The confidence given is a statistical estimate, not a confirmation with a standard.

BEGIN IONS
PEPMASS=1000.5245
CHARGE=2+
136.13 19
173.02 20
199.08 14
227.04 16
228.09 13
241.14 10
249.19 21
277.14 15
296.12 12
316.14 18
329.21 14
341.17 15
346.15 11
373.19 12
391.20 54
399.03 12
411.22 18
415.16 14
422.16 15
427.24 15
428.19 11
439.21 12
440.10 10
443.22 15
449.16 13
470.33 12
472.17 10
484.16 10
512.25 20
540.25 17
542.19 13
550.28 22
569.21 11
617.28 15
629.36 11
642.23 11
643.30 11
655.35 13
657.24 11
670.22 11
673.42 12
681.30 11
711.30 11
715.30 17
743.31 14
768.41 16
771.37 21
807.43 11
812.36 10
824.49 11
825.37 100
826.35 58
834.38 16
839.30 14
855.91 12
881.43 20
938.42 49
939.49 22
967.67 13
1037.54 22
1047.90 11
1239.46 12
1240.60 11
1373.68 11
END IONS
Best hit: YINLMNTLVLPSETTYK - 0.90
Mods: none
Precursor mass error: +0.4 ppm
Explained intensity: 38%
Bonds covered: 7 of 16
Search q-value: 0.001
Species: Trichodesmium erythraeum
Observed mass: 1999.034 Da
Peak labels:
a2 249.19
b2 277.14
b3-H2O 373.19
b3 391.20
y3 411.22
y4 512.25
b5-H2O 617.28
y6-NH3 711.30
y7 825.37
y7 iso1 826.35
y8 938.42
y8 iso1 939.49
y9 1037.54

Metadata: Species of origin: Trichodesmium erythraeum IMS101. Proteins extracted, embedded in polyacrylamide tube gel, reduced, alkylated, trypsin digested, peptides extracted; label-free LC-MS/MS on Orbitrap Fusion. The sample: strain: IMS101. Peptides were produced with trypsin as the protease. Instrument: Orbitrap Fusion. MS2 resolution: low (0.5 m/z tolerance).